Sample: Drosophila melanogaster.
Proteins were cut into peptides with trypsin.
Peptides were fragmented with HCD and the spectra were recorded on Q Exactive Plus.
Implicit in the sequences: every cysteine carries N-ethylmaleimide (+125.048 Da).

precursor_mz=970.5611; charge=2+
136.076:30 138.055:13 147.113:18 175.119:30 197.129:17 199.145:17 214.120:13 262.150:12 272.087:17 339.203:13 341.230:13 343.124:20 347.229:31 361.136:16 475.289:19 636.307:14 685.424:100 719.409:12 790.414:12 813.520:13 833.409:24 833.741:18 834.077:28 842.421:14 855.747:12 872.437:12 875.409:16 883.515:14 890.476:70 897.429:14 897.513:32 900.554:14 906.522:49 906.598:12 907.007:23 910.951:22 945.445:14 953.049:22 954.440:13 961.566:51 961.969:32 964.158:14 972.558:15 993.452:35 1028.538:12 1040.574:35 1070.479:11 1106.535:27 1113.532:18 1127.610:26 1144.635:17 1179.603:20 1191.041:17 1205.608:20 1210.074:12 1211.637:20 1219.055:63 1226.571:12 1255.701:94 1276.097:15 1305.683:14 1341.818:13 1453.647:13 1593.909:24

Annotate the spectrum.
147.113 -> y1 +K, 347.229 -> y3 +SL, 475.289 -> y4 +Q, 685.424 -> y6 +PL, 813.520 -> y7 +K, 900.554 -> y8 +S, 1341.818 -> y12, 341.230 -> b3 +AIR, 1040.574 -> b9, 1127.610 -> b10 +S, 1255.701 -> b11 +K, 1593.909 -> b14 +PLQ, 897.513 -> b16 2+ +SL, 961.566 -> precursor-H2O 2+, 339.203 -> internal PLQ

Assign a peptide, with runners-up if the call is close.
1. AIREELTNLSKPLQSLK - 99%

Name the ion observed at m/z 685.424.
You are looking at y6 at m/z 685.424, which corresponds to the last 6 residues (PLQSLK), charge 1+.

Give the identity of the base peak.
m/z 685.424: y6, the last 6 residues (PLQSLK), charge 1+.

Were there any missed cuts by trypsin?
Yes, 1: after R3.